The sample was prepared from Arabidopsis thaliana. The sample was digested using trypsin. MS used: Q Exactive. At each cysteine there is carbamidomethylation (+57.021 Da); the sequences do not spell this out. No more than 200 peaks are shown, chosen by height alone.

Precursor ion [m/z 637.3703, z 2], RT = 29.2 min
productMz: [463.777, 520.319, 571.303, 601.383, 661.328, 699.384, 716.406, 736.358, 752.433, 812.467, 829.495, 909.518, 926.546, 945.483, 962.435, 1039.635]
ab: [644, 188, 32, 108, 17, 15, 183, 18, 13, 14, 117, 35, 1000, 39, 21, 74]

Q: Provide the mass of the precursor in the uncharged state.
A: The m/z less the proton mass (1.00728), all multiplied by 2, is 1272.726 Da.

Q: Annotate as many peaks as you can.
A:
601.383	y5
716.406	y6 +D
829.495	y7 +I
926.546	y8 +P
463.777	y8(2+)
1039.635	y9 +L
520.319	y9(2+)
699.384	y6-NH3
812.467	y7-NH3
909.518	y8-NH3

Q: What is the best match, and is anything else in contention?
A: YALPIDNKAIR (very strong)

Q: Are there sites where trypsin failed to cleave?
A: 1, after K8.

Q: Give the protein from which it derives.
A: Peptidyl-prolyl cis-trans isomerase CYP38, chloroplastic (CYP38, Q9SSA5), residues 109 to 119; it is shared, with other genes numbering 1.